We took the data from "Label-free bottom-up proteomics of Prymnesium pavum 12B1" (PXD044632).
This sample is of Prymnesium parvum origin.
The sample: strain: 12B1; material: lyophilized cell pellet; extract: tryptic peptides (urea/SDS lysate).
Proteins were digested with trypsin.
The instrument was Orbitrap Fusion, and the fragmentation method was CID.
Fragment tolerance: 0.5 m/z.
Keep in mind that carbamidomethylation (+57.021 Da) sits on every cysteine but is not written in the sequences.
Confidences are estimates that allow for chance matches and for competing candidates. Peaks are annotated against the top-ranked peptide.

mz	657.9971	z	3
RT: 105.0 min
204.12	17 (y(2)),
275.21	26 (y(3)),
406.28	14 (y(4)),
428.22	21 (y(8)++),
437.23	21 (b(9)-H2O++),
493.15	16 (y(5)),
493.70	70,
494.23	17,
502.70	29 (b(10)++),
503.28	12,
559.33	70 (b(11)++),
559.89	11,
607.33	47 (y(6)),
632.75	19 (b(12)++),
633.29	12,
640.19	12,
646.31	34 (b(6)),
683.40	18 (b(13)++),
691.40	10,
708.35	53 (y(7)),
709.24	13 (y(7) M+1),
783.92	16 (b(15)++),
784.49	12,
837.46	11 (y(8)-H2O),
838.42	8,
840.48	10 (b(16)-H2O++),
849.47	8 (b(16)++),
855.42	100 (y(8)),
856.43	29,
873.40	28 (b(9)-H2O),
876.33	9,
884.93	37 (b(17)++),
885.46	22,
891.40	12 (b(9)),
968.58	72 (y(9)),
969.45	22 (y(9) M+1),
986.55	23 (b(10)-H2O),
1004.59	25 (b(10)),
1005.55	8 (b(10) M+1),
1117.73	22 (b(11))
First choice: M[Oxidation]LSNLAASSIIFTNSMAGK (prob. 0.99)
Formula: C84H142N22O28S2 | Intensity explained: 78% | Bonds covered: 10 of 18 | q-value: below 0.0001 | From protein: Glutathione transferase (AB1Y20_019541, A0AB34JRC4) | Position in protein: 1-19 | Observed mass: 1970.969 Da | Order not fixed by the main ion series: M1-A6, A7-S9, G18-K19